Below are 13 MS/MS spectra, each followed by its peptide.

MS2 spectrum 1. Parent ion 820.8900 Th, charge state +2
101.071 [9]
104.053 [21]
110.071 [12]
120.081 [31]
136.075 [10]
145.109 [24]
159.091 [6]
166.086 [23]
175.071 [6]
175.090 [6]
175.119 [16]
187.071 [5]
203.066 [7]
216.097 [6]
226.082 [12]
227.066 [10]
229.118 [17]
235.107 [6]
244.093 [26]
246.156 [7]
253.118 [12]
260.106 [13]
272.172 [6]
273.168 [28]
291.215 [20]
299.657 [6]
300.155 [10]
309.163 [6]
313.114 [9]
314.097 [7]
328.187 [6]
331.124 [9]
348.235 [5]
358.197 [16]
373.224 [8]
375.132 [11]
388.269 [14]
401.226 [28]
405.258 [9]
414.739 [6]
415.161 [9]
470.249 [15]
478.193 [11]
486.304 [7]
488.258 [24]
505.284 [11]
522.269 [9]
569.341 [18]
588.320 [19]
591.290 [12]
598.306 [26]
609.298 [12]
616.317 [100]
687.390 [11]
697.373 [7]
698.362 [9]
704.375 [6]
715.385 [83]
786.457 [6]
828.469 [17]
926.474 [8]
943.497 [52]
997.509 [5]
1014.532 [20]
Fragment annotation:
- y1, 166.086
- y2, 253.118
- b1, 273.168
- b2, 401.226
- b3, 488.258
- b4, 616.317
- b5, 715.385
- b6, 828.469
- b7, 943.497
- b8, 1014.532
- y2-H2O, 235.107
- y4-H2O, 478.193
- b3-H2O, 470.249
- b4-H2O, 598.306
- b5-H2O, 697.373
- b5-NH3, 698.362
- b7-NH3, 926.474
- b8-NH3, 997.509
- a4, 588.320
- a5, 687.390
- internal DS-CO, 175.071
- internal DA, 187.071
- internal DS, 203.066
- internal QS, 216.097
- internal LD, 229.118
- internal QD, 244.093
- internal MQ, 260.106
- internal LDA, 300.155
- internal QDS-H2O, 313.114
- internal VLD, 328.187
- internal QDS, 331.124
- internal MQD, 375.132
- Imm-Q, 101.071
- Imm-M, 104.053
- Imm-F, 120.081
- intact tag, 145.109
Best match: (+144.10)-QQSQVLDAMQDSF
Match confidence: very strong
Next best: none found
Cleavages seen: 10 of 12

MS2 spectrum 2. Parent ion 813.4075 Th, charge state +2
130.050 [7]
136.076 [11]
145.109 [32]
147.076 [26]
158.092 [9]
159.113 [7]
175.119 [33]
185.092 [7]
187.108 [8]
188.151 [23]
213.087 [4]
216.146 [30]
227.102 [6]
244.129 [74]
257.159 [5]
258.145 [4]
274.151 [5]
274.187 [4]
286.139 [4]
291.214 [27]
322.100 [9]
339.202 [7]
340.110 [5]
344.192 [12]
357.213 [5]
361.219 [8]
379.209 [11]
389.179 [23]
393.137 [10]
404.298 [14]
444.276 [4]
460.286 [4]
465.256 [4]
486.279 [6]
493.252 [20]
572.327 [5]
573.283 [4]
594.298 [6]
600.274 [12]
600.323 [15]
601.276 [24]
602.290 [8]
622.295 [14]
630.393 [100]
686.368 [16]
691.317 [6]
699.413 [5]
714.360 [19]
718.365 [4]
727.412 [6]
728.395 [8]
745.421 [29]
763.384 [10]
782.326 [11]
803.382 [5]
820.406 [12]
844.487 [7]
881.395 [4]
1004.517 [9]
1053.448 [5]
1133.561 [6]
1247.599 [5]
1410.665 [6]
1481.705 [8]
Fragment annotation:
- y1, 175.119
- y2, 274.187
- y3, 361.219
- y4, 460.286
- y6, 630.393
- y7, 745.421
- y8, 844.487
- y9, 1004.517
- y10, 1133.561
- y11, 1247.599
- y12, 1410.665
- b1, 216.146
- b2, 379.209
- b3, 493.252
- b4, 622.295
- b5, 782.326
- b6, 881.395
- b8, 1053.448
- y1-NH3, 158.092
- y2-NH3, 257.159
- y3-NH3, 344.192
- y7-H2O, 727.412
- y7-NH3, 728.395
- a1, 188.151
- a3, 465.256
- a4, 594.298
- internal VS-CO, 159.113
- internal VS, 187.108
- internal N(+0.98)GL, 286.139
- internal GLVS, 357.213
- Imm-Y, 136.076
- intact tag, 145.109
Best match: (+144.10)-AYNEC(+57.02)VN(+0.98)GLVSVR
Match confidence: very strong
Next best: none found
Cleavages seen: 12 of 12

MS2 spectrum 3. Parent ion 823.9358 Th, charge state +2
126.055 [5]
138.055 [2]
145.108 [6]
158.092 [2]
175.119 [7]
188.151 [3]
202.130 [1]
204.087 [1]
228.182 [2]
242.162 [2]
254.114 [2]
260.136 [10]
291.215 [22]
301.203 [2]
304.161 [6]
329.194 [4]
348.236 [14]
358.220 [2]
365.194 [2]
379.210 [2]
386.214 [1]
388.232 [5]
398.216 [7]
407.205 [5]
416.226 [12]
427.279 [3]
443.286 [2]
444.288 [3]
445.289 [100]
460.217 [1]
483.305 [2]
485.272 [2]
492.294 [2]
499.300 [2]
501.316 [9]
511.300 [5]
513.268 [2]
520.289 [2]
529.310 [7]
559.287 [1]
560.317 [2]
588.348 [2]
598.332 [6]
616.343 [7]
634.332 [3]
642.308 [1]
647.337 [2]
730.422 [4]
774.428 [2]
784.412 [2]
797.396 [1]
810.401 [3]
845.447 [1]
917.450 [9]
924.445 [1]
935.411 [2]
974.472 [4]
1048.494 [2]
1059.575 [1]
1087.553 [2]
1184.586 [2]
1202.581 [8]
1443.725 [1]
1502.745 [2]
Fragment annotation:
- y1, 291.215
- y2, 348.236
- y3, 445.289
- y4, 560.317
- y6, 730.422
- y7, 845.447
- b1, 242.162
- b2, 329.194
- b3, 416.226
- b4, 529.310
- b5, 616.343
- b7, 917.450
- b8, 974.472
- b9, 1087.553
- b10, 1202.581
- y3-H2O, 427.279
- b3-H2O, 398.216
- b4-H2O, 511.300
- b5-H2O, 598.332
- b6-H2O, 784.412
- a2, 301.203
- a3, 388.232
- a4, 501.316
- a5, 588.348
- intact tag, 145.108
Best match: (+144.10)-PSSISWDGLDPGK(+144.10)
Match confidence: very strong
Next best: none found
Cleavages seen: 12 of 12

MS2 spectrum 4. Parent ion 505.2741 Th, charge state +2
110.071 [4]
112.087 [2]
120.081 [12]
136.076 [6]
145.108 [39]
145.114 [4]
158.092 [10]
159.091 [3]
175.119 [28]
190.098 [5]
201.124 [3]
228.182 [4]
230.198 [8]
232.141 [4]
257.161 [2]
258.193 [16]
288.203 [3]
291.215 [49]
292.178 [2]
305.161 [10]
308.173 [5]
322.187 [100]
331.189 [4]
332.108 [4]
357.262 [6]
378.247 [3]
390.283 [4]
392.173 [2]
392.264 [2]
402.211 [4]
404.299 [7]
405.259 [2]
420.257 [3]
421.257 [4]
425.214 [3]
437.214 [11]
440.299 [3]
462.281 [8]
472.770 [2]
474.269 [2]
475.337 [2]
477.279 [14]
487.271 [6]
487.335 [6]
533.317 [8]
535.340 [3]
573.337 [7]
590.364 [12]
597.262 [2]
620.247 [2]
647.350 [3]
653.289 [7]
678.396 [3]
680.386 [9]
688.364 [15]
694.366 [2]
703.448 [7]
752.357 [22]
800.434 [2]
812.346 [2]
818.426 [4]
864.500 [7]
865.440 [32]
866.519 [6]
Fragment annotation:
- y1, 175.119
- y2, 322.187
- y3, 437.214
- y5, 653.289
- y6, 752.357
- b1, 258.193
- b2, 357.262
- b4, 573.337
- b5, 688.364
- y1-NH3, 158.092
- y2-NH3, 305.161
- b3-H2O, 440.299
- a1, 230.198
- internal VT, 201.124
- internal TN(+0.98)D, 332.108
- Imm-R-NH3, 112.087
- Imm-F, 120.081
- intact tag, 145.108
Best match: (+144.10)-IVTN(+0.98)DFR
Match confidence: very strong
Next best: none found
Cleavages seen: 5 of 6

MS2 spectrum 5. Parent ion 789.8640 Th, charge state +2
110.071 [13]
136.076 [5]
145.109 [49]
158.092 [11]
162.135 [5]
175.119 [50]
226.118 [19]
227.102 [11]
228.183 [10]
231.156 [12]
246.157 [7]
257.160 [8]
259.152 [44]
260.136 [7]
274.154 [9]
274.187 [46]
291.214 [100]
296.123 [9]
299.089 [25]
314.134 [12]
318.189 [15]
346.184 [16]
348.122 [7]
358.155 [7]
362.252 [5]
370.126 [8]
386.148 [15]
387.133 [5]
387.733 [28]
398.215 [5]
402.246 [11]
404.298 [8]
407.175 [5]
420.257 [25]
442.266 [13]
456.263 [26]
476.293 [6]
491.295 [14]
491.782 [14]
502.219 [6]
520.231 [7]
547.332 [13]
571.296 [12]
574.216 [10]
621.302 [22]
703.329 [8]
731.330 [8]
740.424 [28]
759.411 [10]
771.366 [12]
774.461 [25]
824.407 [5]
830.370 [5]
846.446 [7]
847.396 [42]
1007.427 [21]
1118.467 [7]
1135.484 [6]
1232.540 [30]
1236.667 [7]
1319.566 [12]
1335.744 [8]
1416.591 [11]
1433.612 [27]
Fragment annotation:
- y1, 175.119
- y2, 274.187
- y5, 621.302
- y7, 847.396
- y8, 1007.427
- y9, 1135.484
- y10, 1232.540
- y11, 1319.566
- b1, 259.152
- b2, 346.184
- b4, 571.296
- b5, 731.330
- y1-NH3, 158.092
- y2-NH3, 257.160
- y7-NH3, 830.370
- y9-NH3, 1118.467
- a1, 231.156
- a2, 318.189
- a5, 703.329
- internal PES-H2O, 296.123
- internal PES, 314.134
- internal ESM, 348.122
- internal PQC(+57.02), 386.148
- internal C(+57.02)PE, 387.133
- internal PESME, 574.216
- intact tag, 145.109
Best match: (+144.10)-NSPQC(+57.02)PESMEVR with an M+1 precursor
Match confidence: very strong
Next best: none found
Cleavages seen: 8 of 11

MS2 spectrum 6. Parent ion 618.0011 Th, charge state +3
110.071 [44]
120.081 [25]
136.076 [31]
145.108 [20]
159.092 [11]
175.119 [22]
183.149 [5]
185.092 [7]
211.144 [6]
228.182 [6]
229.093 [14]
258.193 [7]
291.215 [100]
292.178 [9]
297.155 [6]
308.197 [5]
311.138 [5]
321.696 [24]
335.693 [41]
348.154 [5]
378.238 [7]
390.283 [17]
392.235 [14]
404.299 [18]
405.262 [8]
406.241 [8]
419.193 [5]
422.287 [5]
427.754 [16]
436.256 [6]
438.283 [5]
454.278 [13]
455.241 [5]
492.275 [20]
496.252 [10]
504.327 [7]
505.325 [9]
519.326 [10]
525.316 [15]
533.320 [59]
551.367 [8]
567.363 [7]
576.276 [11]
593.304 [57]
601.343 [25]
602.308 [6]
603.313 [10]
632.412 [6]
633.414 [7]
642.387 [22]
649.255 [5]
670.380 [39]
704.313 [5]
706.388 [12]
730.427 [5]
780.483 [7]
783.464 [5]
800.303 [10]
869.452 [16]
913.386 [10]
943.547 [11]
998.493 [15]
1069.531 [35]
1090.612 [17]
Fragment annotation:
- y1, 175.119
- y4, 496.252
- y5, 593.304
- y5++, 297.155
- y6, 706.388
- y7, 869.452
- y8, 998.493
- y9, 1069.531
- b1, 258.193
- b2, 405.262
- b3, 533.320
- b4, 670.380
- b4++, 335.693
- b5, 783.464
- b5++, 392.235
- b6++, 427.754
- b7++, 492.275
- y5-NH3, 576.276
- a3, 505.325
- a4, 642.387
- internal LP-CO, 183.149
- internal PS, 185.092
- internal LP, 211.144
- internal PSY, 348.154
- internal PSYA, 419.193
- Imm-H, 110.071
- Imm-F, 120.081
- Imm-Y, 136.076
- intact tag, 145.108
Best match: (+144.10)-LFQHIAEYLPSYAR
Match confidence: very strong
Next best: none found
Cleavages seen: 11 of 13

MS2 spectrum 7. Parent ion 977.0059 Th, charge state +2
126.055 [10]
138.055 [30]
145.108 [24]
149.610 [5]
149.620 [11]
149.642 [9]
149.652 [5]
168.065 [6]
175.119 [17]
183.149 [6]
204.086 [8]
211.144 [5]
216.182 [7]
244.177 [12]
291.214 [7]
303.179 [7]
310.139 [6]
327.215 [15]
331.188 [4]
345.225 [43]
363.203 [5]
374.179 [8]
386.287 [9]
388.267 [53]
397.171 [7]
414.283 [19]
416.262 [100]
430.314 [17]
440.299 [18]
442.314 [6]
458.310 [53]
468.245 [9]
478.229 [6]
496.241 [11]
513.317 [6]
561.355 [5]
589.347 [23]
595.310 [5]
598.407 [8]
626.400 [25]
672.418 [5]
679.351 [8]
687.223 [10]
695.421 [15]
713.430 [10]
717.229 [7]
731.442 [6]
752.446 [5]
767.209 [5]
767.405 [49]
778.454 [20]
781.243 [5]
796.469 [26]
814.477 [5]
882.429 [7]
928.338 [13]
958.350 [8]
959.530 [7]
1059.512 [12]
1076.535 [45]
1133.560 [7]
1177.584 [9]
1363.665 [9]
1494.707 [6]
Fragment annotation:
- y1, 175.119
- y7, 767.405
- y8, 882.429
- y10, 1076.535
- y11, 1177.584
- y12, 1363.665
- y13, 1494.707
- b1, 244.177
- b2, 345.225
- b3, 458.310
- b4, 589.347
- y10-NH3, 1059.512
- b2-H2O, 327.215
- b3-H2O, 440.299
- a1, 216.182
- a3, 430.314
- a4, 561.355
- internal PPD, 310.139
- internal PPDS, 397.171
- internal PPDSV, 496.241
- internal PPDSVV, 595.310
- intact tag, 145.108
Best match: (+144.10)-VTIMWTPPDSVVSGYR with an M+1 precursor
Match confidence: very strong
Next best: none found
Cleavages seen: 9 of 15

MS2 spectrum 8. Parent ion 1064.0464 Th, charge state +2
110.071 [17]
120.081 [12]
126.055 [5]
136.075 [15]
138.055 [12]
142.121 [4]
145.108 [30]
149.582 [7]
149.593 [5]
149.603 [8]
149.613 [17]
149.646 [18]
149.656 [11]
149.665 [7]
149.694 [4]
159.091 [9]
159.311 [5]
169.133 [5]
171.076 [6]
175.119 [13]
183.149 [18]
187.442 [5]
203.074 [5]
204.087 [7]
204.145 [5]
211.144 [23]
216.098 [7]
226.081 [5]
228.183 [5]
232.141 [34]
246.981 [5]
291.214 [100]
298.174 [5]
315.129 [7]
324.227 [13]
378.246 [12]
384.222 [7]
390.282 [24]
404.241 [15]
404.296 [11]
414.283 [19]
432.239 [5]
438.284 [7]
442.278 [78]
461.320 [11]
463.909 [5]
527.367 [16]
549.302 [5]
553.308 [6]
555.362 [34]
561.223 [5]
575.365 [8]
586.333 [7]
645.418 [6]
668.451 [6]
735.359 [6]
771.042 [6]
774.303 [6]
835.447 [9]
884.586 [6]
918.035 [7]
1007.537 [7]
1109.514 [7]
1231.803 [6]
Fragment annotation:
- y1, 291.214
- y2, 390.282
- y3, 461.320
- y4, 575.365
- y6, 835.447
- y8, 1109.514
- b1, 232.141
- b3, 442.278
- b4, 555.362
- b5, 668.451
- a1, 204.145
- a3, 414.283
- a4, 527.367
- internal PL-CO, 183.149
- internal PL, 211.144
- internal ENA, 315.129
- internal PLI, 324.227
- Imm-F, 120.081
- intact tag, 145.108
Best match: (+144.10)-SPLIIFSDC(+57.02)NMENAVK(+144.10) with an M+1 precursor
Match confidence: very strong
Next best: none found
Cleavages seen: 10 of 15

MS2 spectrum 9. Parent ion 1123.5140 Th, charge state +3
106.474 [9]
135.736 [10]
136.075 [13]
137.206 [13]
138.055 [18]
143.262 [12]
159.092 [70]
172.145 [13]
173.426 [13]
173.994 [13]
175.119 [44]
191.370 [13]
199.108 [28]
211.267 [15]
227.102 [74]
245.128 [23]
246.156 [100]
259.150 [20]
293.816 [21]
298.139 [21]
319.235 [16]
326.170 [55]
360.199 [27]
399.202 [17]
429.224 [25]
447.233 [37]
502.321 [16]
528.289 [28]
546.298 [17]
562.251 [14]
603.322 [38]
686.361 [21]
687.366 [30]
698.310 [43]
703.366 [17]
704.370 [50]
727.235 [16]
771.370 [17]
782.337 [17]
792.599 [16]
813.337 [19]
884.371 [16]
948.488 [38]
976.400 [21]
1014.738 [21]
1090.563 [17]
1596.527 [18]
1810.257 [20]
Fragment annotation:
- y1, 175.119
- y2, 246.156
- y6, 698.310
- y7, 813.337
- y8, 976.400
- b1, 259.150
- b2, 360.199
- b3, 447.233
- b4, 546.298
- b5, 603.322
- b6, 704.370
- b8, 948.488
- b3-H2O, 429.224
- b4-H2O, 528.289
- b6-H2O, 686.361
- internal TP, 199.108
- internal PE, 227.102
- internal PF, 245.128
- internal APE, 298.139
- internal PEV, 326.170
- internal PFWM, 562.251
- Imm-Y, 136.075
- Imm-W, 159.092
- b6-H2O 13C, 687.366
Best match: (+144.10)-NTSVGTPFWMAPEVIAC(+57.02)EQQYDSSYDAR with an M+2 precursor
Match confidence: strong
Next best: none found
Cleavages seen: 12 of 27

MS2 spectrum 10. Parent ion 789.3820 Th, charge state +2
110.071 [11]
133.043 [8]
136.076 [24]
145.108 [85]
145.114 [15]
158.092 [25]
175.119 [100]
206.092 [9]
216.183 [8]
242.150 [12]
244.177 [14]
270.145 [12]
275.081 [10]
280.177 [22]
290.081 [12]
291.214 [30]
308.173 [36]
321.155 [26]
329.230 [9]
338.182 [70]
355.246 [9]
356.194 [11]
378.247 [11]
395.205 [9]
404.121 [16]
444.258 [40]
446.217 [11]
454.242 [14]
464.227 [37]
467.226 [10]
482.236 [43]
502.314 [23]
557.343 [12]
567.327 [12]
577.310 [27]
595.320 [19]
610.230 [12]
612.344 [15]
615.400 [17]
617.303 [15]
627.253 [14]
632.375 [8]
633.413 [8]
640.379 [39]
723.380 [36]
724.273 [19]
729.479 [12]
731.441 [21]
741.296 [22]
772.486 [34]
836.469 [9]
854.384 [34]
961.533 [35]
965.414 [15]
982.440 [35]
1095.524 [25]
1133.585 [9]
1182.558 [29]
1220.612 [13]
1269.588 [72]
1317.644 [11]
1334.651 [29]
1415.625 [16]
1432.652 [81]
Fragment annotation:
- y1, 175.119
- y2, 338.182
- y3, 467.226
- y4, 627.253
- y5, 741.296
- y6, 854.384
- y7, 982.440
- y8, 1095.524
- y9, 1182.558
- y10, 1269.588
- b1, 308.173
- b2, 395.205
- b3, 482.236
- b4, 595.320
- b5, 723.380
- b6, 836.469
- y1-NH3, 158.092
- y2-NH3, 321.155
- y4-NH3, 610.230
- y5-NH3, 724.273
- y7-NH3, 965.414
- b3-H2O, 464.227
- b4-H2O, 577.310
- a1, 280.177
- a3, 454.242
- a4, 567.327
- internal LQ, 242.150
- internal NC(+57.02), 275.081
- internal C(+57.02)E, 290.081
- internal QLN, 356.194
- internal NC(+57.02)E, 404.121
- Imm-C(cam), 133.043
- Imm-Y, 136.076
- intact tag, 145.108
Best match: (+144.10)-YSSLQLNC(+57.02)EYR with an M+1 precursor
Match confidence: very strong
Next best: none found
Cleavages seen: 10 of 10

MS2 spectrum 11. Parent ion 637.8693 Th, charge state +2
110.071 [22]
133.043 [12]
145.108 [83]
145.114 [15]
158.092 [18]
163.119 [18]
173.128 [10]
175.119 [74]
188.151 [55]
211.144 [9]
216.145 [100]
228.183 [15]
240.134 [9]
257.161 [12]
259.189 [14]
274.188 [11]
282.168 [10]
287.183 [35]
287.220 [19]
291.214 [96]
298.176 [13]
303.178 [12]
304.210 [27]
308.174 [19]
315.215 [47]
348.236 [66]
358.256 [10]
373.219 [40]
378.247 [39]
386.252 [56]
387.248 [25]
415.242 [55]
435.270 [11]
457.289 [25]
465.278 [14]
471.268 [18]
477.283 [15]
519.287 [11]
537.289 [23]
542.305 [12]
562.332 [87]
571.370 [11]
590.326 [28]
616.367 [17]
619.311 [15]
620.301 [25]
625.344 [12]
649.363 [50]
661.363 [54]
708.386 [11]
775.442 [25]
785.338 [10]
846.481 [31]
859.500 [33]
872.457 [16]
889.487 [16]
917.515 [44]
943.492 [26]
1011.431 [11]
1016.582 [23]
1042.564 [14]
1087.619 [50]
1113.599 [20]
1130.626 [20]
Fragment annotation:
- y1, 175.119
- y2, 274.188
- y5, 519.287
- y6, 590.326
- y7, 661.363
- y9, 889.487
- b1, 216.145
- b2, 315.215
- b3, 386.252
- b4, 457.289
- y1-NH3, 158.092
- y2-NH3, 257.161
- y9-NH3, 872.457
- y10-NH3, 943.492
- y11-NH3, 1042.564
- b11-NH3++, 542.305
- a1, 188.151
- a2, 287.220
- a3, 358.256
- intact tag, 145.108
Best match: (+144.10)-AVAAR(+0.98)AAGSTVR
Match confidence: strong
Next best: none found
Cleavages seen: 9 of 11

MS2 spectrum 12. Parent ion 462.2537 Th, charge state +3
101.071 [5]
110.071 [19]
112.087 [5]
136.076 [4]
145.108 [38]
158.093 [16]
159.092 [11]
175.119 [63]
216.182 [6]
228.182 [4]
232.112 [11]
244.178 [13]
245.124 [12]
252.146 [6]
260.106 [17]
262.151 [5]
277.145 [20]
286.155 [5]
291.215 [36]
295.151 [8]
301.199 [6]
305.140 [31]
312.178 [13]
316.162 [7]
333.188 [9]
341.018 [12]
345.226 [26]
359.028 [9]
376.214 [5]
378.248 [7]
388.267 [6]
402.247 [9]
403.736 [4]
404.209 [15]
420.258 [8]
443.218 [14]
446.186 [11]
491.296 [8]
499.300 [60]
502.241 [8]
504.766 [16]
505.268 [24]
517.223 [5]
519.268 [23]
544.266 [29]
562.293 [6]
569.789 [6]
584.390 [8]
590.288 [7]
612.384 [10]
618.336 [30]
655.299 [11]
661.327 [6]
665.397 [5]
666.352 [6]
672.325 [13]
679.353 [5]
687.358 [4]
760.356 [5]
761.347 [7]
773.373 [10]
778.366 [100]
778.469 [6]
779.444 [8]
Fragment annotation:
- y1, 175.119
- y2, 312.178
- y3, 443.218
- y4, 544.266
- y5, 672.325
- y6, 773.373
- b1, 244.178
- b2, 345.226
- b4, 499.300
- b5, 612.384
- y1-NH3, 158.093
- y2-NH3, 295.151
- y5-NH3, 655.299
- y10-H2O++, 562.293
- a1, 216.182
- a5, 584.390
- Imm-Q, 101.071
- Imm-H, 110.071
- Imm-R-NH3, 112.087
- intact tag, 145.108
Best match: (+144.10)-VTPGLTQTMHR
Match confidence: very strong
Next best: none found
Cleavages seen: 9 of 10

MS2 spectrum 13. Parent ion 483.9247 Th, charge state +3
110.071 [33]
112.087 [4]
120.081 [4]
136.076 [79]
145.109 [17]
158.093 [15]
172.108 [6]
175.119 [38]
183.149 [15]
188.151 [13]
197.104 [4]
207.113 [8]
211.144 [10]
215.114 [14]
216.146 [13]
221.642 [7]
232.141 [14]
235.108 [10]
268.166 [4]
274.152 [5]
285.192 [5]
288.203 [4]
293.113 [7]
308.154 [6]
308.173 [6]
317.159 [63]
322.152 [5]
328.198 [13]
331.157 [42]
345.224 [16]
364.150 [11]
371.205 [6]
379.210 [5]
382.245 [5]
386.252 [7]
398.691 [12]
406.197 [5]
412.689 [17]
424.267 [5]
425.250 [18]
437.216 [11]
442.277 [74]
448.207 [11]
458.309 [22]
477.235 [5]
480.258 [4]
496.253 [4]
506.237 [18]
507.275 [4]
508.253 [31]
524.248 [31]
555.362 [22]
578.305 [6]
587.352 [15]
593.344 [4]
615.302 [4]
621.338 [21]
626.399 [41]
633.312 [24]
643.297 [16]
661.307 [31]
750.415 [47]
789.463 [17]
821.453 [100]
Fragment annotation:
- y1, 175.119
- y2, 232.141
- y3, 345.224
- y4, 442.277
- y4++, 221.642
- y5, 555.362
- y6, 626.399
- y7, 789.463
- y9++, 507.275
- b1, 308.173
- b2, 437.216
- b3, 524.248
- b4, 661.307
- b4++, 331.157
- b5++, 412.689
- b6++, 448.207
- y1-NH3, 158.093
- y2-NH3, 215.114
- y3-NH3, 328.198
- y4-H2O, 424.267
- y4-NH3, 425.250
- b3-H2O, 506.237
- b4-H2O, 643.297
- b4-H2O++, 322.152
- a3, 496.253
- a4, 633.312
- internal LP-CO, 183.149
- internal YA-CO, 207.113
- internal LP, 211.144
- internal YA, 235.108
- internal PLG, 268.166
- Imm-H, 110.071
- Imm-R-NH3, 112.087
- Imm-Y, 136.076
- intact tag, 145.109
Best match: (+144.10)-YESHYALPLGR
Match confidence: very strong
Next best: none found
Cleavages seen: 10 of 10

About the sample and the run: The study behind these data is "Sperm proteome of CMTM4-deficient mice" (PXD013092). Material from Mus musculus was analysed. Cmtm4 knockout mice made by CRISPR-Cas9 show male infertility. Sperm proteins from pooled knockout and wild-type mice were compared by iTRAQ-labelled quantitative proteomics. Experimental condition: material: sperm; itraq mix: Cmtm4 knockout and wild type. Digestion was done with trypsin. Which instrument? Q Exactive.